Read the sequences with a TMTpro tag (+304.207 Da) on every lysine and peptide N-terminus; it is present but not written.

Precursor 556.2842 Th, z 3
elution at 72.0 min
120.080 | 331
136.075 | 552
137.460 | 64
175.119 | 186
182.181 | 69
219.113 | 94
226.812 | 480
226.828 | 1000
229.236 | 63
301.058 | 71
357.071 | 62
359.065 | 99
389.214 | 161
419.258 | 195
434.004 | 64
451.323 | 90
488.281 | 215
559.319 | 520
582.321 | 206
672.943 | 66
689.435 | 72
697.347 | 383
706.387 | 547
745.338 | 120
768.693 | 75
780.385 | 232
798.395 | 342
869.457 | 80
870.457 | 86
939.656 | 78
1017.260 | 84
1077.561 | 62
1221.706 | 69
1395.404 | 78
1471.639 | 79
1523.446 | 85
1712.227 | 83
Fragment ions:
y1 +R	175.119
y3 +VD	389.214
y4 +V	488.281
y5 +A	559.319
y6 +F	706.387
y7 +Y	869.457
b1 +N	419.258
b2 +Y	582.321
b3 +D	697.347
b4 +T	798.395
b4-H2O	780.385
int FA	219.113
immonium F	120.080
immonium Y	136.075
y7 iso1	870.457
Top candidate: NYDTYFAVVDR
Estimated confidence: 0.99
Modifications: only the fixed ones; Mass error: -0.9 ppm; Matched intensity: 58%; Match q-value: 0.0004; Observed mass: 1665.831 Da

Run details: Digestion of the proteins employed trypsin. Instrument: Orbitrap Fusion Lumos.